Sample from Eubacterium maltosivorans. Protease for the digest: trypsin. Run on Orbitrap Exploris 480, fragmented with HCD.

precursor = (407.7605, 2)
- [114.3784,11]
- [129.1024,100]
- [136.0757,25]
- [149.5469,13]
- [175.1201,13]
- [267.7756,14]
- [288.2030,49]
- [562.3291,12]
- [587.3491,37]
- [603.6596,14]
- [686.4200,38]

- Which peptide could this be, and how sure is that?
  {"KVLADIR": "almost certain"}

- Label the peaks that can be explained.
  {"175.1201": "y1", "288.2030": "y2", "587.3491": "y5", "686.4200": "y6"}

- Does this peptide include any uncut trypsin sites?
  1, namely after K1.

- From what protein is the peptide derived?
  Ubiquinone biosynthesis protein COQ7 (CPZ25_005455, A0A4V1GLS4), residues 53 to 59.